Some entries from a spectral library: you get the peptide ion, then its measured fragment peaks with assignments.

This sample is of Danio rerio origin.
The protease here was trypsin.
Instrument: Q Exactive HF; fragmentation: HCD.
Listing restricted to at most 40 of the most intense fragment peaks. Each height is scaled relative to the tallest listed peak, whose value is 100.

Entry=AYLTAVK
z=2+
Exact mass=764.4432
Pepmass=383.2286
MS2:
147.11;20 (y(1)+) | 173.09;4 (internal-TA) | 175.12;10 | 177.10;3 | 185.16;7 | 197.13;7
207.11;100 (a(2)+) | 213.03;8 | 216.53;17 | 231.11;7 | 235.11;23 (b(2)+) | 243.66;18
246.18;18 (y(2)+) | 249.16;5 | 251.10;30 | 258.11;4 | 262.14;6 | 268.17;20 (internal-LTA-H2O)
272.16;5 (internal-TAV) | 286.18;8 (internal-LTA) | 288.20;5 | 303.98;4 | 317.22;13 (y(3)+) | 342.18;13
357.25;10 | 377.70;4 | 385.24;6 (internal-LTAV) | 389.25;9 | 413.22;7 | 418.27;30 (y(4)+)
435.27;4 | 486.30;38 | 490.25;6 | 513.34;12 (y(5)-H2O+) | 531.35;81 (y(5)+) | 546.30;9
675.36;4 | 676.37;5 | 694.41;17 (y(6)+) | 754.39;4
$$$$
Confidence in the match: 0.99

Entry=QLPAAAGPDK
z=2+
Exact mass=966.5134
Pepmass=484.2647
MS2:
141.10;9 | 155.12;13 | 169.10;8 | 175.12;14 | 180.10;7 | 183.11;17
185.17;7 | 196.15;28 | 197.13;27 | 200.14;100 | 214.16;38 (a(2)+) | 217.82;48
224.14;18 (b(2)-H2O+) | 228.13;14 | 242.15;8 (b(2)+) | 303.99;17 | 311.17;8 (internal-PAAA) | 321.02;6
333.19;17 | 359.19;7 (y(3)+) | 363.69;41 (y(8)++) | 394.69;9 | 395.19;10 | 400.19;11
416.21;15 (y(4)+) | 431.21;36 | 452.22;7 | 462.23;16 | 475.26;15 (parent-H2O++) | 487.25;11 (y(5)+)
516.29;14 | 558.29;17 (y(6)+) | 593.27;49 | 629.33;17 (y(7)+) | 676.31;76 | 726.38;86 (y(8)+)
740.31;67 | 788.37;44 | 799.38;21 | 863.38;31
$$$$
Confidence in the match: 0.99